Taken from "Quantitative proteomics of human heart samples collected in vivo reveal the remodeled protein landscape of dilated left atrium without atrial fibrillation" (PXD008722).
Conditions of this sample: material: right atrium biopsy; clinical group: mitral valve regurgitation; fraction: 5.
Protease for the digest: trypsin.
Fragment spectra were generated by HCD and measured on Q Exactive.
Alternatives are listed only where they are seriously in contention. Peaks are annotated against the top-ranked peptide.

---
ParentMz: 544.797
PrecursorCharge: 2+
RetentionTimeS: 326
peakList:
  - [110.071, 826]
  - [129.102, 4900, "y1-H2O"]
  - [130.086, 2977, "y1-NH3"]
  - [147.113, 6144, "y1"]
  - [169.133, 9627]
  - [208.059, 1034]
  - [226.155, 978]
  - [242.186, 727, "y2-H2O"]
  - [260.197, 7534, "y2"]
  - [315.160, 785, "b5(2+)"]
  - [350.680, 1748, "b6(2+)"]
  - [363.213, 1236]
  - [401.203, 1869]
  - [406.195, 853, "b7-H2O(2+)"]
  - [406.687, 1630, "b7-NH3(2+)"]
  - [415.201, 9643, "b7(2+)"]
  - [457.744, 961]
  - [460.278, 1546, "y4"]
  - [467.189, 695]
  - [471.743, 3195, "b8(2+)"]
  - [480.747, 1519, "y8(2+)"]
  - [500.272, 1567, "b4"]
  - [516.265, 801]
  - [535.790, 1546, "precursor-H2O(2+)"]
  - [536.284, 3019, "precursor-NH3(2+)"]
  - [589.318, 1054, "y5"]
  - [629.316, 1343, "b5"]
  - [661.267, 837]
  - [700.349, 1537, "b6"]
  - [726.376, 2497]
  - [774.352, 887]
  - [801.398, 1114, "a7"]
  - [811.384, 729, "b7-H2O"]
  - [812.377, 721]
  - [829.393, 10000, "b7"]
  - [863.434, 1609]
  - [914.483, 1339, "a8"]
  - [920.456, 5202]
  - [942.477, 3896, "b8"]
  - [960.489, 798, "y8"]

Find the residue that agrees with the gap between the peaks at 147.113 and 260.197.
The gap equals 113.084 and corresponds to leucine or isoleucine (L/I), which has a residue mass of 113.084.

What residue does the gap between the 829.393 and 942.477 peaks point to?
Here the gap is 113.084, a match for leucine or isoleucine (L/I) with its residue mass of 113.084.

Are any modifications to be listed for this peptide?
Yes: deamidation on Q7.

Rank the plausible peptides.
KEEIEAQ[+0.9840]IK
Certainty: confident

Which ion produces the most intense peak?
That's b7 at m/z 829.393, in other words the first 7 residues (KEEIEAQ), charge 1+.

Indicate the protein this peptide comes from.
26S proteasome non-ATPase regulatory subunit 9 (PSMD9, O00233), residues 30 to 38.

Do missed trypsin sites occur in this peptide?
1 found, after K1.

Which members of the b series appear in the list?
b4, b5, b6, b7 and b8.